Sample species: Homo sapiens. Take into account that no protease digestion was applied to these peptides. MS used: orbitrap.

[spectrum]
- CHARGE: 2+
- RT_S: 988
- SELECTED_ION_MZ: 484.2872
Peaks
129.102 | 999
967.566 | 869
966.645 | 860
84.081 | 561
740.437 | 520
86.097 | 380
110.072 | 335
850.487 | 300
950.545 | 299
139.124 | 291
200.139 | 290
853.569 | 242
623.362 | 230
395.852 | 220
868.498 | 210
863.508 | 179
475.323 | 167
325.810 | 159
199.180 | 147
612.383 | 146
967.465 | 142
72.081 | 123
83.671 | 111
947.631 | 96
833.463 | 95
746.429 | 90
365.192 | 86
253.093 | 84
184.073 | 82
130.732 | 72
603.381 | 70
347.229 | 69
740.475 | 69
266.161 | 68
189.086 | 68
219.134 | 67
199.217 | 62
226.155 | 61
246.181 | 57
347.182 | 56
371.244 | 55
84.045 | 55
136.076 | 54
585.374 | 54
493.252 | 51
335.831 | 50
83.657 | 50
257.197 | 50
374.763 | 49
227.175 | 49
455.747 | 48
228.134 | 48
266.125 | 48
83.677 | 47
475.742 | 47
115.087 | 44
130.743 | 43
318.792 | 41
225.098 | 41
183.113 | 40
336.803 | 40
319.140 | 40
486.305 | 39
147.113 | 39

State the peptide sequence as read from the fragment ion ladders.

Precursor m/z 484.2872, charge 2+, neutral mass 966.560 Da.

Start at 19.018 (water plus a proton) and follow the y series from the C-terminus:
y2 246.181: +227.163 = a gap, perhaps K + V
y3 347.229: +101.048 = T
y4 475.323: +128.094 = K
y5 603.381: +128.058 = Q
y6 740.437: +137.056 = H
Spacing between the final y ion and MH+: 227.13 = a gap, perhaps A + R, or L/I + N, or Q + V

From a start of one proton (1.007), the b ions read from the N-terminal end:
b2 228.134: +227.127 = a gap, perhaps A + R, or L/I + N, or Q + V
b3 365.192: +137.058 = H
b4 493.252: +128.060 = Q
b ion 850.487: +357.235 = an unresolved gap
How far from the last b ion to MH+ minus water? 99.07 = V

The complement of y 246.181 lies 128.09 from b 850.487: K

Sequence with mass gaps: [227.127]HQKTKV.

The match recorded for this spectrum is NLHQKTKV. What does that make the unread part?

The gap of 227.127 is NL, calculated 227.127.
Whole peptide: calculated 966.561 Da, measured 966.560.

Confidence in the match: 0.99
Assignments:
- y2, 246.181
- y3, 347.229
- y4, 475.323
- y5, 603.381
- y6, 740.437
- b2, 228.134
- b3, 365.192
- b4, 493.252
- b7, 850.487
- y5-H2O, 585.374
- b3-H2O, 347.182
- b7-NH3, 833.463
- a2, 200.139
- p, 967.566
- internal-QKTK, 486.305
- immonium V, 72.081
- immonium Q-NH3, 84.045
- immonium K-NH3, 84.081
- immonium L/I, 86.097
- immonium H, 110.072